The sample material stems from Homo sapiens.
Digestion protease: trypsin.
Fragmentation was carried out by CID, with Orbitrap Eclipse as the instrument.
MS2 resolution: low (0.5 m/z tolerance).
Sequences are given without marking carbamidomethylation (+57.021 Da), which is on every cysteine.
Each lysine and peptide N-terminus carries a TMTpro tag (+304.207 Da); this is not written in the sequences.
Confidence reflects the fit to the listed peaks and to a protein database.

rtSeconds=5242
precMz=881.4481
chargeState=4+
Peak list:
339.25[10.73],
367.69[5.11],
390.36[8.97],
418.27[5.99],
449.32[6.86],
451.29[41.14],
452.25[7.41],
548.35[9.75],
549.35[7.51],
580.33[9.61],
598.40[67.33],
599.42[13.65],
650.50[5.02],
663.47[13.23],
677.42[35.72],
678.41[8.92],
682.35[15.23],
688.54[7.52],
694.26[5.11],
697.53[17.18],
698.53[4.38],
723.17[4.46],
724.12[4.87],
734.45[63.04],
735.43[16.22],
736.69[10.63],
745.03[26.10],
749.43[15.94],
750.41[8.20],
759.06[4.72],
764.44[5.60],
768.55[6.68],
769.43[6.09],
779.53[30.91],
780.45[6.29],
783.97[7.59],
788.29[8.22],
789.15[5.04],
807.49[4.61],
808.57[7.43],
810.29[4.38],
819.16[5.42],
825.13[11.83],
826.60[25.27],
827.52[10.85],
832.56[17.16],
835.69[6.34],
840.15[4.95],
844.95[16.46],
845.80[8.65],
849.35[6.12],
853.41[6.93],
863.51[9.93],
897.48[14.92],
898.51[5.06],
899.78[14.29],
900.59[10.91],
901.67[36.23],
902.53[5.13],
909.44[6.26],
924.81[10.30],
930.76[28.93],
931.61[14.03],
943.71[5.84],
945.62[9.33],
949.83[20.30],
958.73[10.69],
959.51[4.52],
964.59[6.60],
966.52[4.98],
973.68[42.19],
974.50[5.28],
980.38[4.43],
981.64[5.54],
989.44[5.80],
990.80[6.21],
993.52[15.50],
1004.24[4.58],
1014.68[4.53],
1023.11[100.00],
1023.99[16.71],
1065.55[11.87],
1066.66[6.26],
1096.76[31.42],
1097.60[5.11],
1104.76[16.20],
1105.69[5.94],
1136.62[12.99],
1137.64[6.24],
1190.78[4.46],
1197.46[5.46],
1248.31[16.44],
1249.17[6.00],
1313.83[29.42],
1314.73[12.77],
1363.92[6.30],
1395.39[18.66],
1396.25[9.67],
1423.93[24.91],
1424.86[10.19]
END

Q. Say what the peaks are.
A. 451.29: y(1); 580.33: y(2); 677.42: y(3); 339.25: y(3)(2+); 734.45: y(4); 663.47: b(6)(2+); 745.03: b(7)(2+); 844.95: b(9)(2+); 901.67: b(10)(2+); 958.73: b(11)(2+); 1023.11: b(12)(2+); 1104.76: b(13)(2+); 1248.31: b(16)(2+); 1395.39: b(18)(2+); 1423.93: b(19)(2+); 897.48: y(5) or b(2); 1313.83: y(20)(2+) or b(17)(2+); 452.25: y(1) iso1; 678.41: y(3) iso1; 735.43: y(4) iso1

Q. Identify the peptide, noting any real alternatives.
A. KCVEEAYSLLNEYGDDMYGPEK, probability 0.99